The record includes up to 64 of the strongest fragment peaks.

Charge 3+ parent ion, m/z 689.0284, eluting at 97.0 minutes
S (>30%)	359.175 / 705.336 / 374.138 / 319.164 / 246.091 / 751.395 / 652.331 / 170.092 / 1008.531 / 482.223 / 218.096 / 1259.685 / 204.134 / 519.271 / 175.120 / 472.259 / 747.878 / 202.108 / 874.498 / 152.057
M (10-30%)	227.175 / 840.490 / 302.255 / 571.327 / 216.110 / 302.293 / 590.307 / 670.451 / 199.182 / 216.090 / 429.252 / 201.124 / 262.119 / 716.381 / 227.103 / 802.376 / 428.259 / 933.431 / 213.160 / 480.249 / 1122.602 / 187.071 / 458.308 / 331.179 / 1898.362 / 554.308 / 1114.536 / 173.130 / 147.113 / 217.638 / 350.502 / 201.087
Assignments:
147.113 → y1+
173.130 → int(SI-CO)
199.182 → int(LI-CO)
201.124 → int(SI)
204.134 → y2+
213.160 → int(IV)
218.096 → a2+
227.103 → int(PE)
227.175 → int(LI)
246.091 → b2+
319.164 → y3+
331.179 → a3+
359.175 → b3+
374.138 → int(PEM(ox))
472.259 → b4+
482.223 → y4+
571.327 → b5+
652.331 → y6+
747.878 → y14++
751.395 → y7+
1008.531 → y10+
Possible identities: {"NMLIVPEM(ox)IGSIVGIYN(deam)GK": 0.99}
Chemical formula: C92H153N21O28S2
Monoisotopic mass: 2064.0635 Da
Error: -0.1 ppm
Intensity explained: 52%
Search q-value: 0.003
From protein: Ribosomal protein S15 (Esi_0033_0018, D7FXQ7)
Residues: 53-71
Species: Ectocarpus siliculosus
Precursor neutral mass: 2064.063 Da
Order not fixed by the main ion series: N1-M2, P6-I9, G10-I12, G14-I15

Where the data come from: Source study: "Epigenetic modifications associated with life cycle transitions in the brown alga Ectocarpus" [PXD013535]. organism=Ectocarpus siliculosus. Experimental condition: strain: Ec32; material: histones from isolated nuclei; extract: acid-extracted histones, SDS-PAGE gel band, protease digest. For digestion, trypsin was used. Spectra from Q Exactive HF-X, fragmentation method HCD.